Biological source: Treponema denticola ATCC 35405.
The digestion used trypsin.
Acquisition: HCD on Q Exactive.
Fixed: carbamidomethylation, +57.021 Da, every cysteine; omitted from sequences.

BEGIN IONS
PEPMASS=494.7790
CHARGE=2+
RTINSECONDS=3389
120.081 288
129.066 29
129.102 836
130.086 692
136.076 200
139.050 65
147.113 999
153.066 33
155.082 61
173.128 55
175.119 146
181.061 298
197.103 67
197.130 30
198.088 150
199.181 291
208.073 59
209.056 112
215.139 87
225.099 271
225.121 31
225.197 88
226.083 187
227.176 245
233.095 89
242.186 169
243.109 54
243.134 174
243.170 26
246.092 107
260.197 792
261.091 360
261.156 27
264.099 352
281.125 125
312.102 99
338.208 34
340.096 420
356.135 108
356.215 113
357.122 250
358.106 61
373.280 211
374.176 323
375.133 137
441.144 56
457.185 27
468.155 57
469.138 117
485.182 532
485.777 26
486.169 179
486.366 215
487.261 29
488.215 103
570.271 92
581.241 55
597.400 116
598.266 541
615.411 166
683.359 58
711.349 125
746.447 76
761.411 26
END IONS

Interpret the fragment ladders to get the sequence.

At charge 2+, a precursor m/z of 494.7790 gives a neutral mass of 987.543 Da.

y series, C-terminal end first, starting from the mass of water plus a proton (19.018):
y1 147.113: +128.095 = K
y2 260.197: +113.084 = L/I
y3 373.280: +113.083 = L/I
y4 486.366: +113.086 = L/I
y5 615.411: +129.045 = E
y6 746.447: +131.036 = M
Between the last y ion and the whole peptide (MH+): 242.10 = a gap, perhaps N + Q

The steps fix [gap 242.10]MELLLK, where a mass stands for residues that they leave open. Mass does not tell L from I, so L stands for either.

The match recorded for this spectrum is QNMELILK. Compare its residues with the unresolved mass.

242.10 = QN (calculated 242.102)
Total: 987.542 Da calculated, 987.543 Da from the precursor.

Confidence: very strong
Labelled peaks: {"y_1": 147.11, "y_1-18": 129.10, "y_2": 260.20, "y_1-17": 130.09, "b_5-18": 598.27, "b_4-18": 485.18, "internal ME": 261.09, "internal MEL": 374.18, "internal LI-28": 199.18, "b_2-18": 225.10, "b_3-17": 357.12, "internal LI": 227.18, "y_4": 486.37, "y_3": 373.28, "b_2-17": 226.08, "b_4-17": 486.17, "internal EL": 243.13, "y_2-18": 242.19, "y_5": 615.41, "internal NME": 375.13, "b_6-18": 711.35, "y_5-18": 597.40, "b_3-18": 356.14, "internal NM": 246.09, "internal NMEL": 488.22, "internal ME-28": 233.10, "internal EL-28": 215.14, "y_6": 746.45, "b_2": 243.11, "internal MELI": 487.26, "y_2-17": 243.17, "p-18^2+": 485.78}